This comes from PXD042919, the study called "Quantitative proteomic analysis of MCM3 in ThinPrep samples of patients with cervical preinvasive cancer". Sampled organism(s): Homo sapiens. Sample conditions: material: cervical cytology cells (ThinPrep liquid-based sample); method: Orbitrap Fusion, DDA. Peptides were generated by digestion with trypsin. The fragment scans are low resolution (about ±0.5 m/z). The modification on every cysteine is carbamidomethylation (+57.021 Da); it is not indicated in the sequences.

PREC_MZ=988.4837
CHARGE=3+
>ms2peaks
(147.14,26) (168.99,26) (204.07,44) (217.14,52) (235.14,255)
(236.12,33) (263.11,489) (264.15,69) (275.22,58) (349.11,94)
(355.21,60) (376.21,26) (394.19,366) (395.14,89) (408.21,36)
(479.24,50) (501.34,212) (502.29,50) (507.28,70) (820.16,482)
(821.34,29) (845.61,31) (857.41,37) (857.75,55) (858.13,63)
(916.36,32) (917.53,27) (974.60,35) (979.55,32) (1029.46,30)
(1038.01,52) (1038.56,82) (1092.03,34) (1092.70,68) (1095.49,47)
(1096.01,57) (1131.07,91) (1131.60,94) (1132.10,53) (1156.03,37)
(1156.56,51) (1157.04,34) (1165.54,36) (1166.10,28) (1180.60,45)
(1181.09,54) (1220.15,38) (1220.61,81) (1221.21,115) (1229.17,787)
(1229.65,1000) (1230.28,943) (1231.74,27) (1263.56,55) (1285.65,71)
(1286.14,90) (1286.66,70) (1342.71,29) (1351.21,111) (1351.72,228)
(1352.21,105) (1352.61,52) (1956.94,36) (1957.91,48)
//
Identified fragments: 147.14: y1 | 235.14: a2 | 263.11: b2 | 275.22: y2 | 376.21: b3-H2O | 394.19: b3 | 395.14: b3 M+1 | 501.34: y4 | 502.29: y4 M+1 | 507.28: b4 | 820.16: y21 3+ | 857.75: y22 3+ | 916.36: y15 2+ | 974.60: y9 | 1038.01: y17 2+ | 1095.49: y18 2+ | 1131.07: y19 2+ | 1180.60: y20 2+ | 1220.15: y21-H2O 2+ | 1229.17: y21 2+ | 1285.65: y22 2+ | 1351.21: y23 2+
Best match: YVMLPVADQDQCIRHYEGSTVPEKK
Probability correct: 99%
Elemental formula: C129H203N35O41S2
Matched intensity: 45%
Bond coverage: 12 of 24
Organism: Homo sapiens
Precursor neutral mass: 2962.429 Da